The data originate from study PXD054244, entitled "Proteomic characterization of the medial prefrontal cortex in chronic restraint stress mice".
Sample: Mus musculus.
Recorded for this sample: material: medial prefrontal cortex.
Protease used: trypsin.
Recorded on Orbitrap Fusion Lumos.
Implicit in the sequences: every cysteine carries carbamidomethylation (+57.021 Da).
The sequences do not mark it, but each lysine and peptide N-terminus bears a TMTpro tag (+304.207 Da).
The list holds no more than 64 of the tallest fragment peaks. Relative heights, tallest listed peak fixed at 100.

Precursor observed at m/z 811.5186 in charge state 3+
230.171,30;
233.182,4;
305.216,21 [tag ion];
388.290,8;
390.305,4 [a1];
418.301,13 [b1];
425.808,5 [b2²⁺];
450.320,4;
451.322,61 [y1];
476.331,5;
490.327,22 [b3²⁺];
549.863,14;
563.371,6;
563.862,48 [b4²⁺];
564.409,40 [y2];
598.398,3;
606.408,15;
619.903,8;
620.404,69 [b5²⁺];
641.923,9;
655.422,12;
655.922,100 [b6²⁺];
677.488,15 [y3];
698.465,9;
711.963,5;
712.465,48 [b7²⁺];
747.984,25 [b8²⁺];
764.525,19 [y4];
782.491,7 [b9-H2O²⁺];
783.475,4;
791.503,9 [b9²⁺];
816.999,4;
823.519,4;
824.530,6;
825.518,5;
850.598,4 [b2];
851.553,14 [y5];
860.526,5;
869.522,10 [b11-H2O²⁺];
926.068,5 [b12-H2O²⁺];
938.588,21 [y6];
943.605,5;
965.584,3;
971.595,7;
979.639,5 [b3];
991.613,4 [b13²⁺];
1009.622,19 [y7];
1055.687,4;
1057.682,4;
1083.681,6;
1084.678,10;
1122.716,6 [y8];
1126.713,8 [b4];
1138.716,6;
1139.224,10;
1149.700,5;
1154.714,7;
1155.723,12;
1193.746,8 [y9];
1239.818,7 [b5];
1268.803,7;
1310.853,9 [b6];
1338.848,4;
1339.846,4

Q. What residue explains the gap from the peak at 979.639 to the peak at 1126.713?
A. The interval measures 147.074 and matches phenylalanine (F), residue mass 147.068.

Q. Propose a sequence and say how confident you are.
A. LKEFLALASSSLLK [99%]

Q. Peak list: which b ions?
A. b1, b2, b3, b4, b5, b6, b7, b8, b9 and b13.

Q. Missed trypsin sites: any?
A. Number missed: 1, directly after K2.

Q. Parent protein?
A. Nck-associated protein 1 (Nckap1, P28660), residues 1055 to 1068.

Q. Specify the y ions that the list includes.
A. y1, y2, y3, y4, y5, y6, y7, y8 and y9.